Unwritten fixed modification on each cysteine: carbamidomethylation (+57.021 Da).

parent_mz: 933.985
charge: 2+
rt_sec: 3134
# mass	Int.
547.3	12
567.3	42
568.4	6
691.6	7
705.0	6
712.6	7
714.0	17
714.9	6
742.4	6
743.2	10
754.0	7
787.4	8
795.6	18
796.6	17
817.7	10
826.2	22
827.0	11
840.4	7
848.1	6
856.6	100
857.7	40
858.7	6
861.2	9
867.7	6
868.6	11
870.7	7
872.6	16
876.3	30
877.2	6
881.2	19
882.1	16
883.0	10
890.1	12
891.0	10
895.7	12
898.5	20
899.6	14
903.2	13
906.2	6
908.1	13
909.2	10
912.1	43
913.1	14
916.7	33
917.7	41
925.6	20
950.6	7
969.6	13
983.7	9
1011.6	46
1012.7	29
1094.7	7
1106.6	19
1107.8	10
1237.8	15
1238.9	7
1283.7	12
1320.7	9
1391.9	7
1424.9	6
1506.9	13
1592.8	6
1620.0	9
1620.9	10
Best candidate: SEGGLGEMHIPLVADITK (99%)
PTMs: none
Molecular formula: C81H135N21O27S
Calculated mass: 1865.9557 Da
Share of listed intensity explained: 43%
Backbone bonds with an ion: 11 of 17
Protein: thioredoxin-dependent peroxiredoxin (ACA1_158790, L8H9D0)
Position in protein: 107-124
Organism: Acanthamoeba castellanii
Precursor neutral mass: 1865.955 Da
Fragment matches: 547.3 y5; 712.6 y13²⁺; 742.4 y7-NH3; 743.2 b8-H2O; 754.0 b15²⁺; 826.2 y16²⁺; 856.6 y8; 857.7 y8+i; 861.2 b17²⁺; 898.5 b9; 899.6 b9+i; 969.6 y9; 1011.6 b10; 1012.7 b10+i; 1106.6 y10; 1237.8 y11; 1238.9 y11+i; 1320.7 b13; 1391.9 b14; 1506.9 b15; 1620.0 b16; 1620.9 b16+i

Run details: Organism of origin: Acanthamoeba castellanii. The study characterises extracellular vesicles released by the free-living amoeba Acanthamoeba castellanii and tests their effects on host cells. Vesicles purified from culture supernatant were profiled by label-free LC-MS/MS proteomics in a single run. Conditions of this sample: strain: ATCC 30010; material: extracellular vesicles from culture supernatant; medium: PYG medium (proteose peptone yeast extract glucose); extract: exosome-like vesicle protein, trypsin digest, desalted. Proteins were proteolysed with trypsin. Fragmentation was carried out by CID, with LTQ Orbitrap as the instrument. Fragment masses are of low resolution, good to about 0.5 m/z.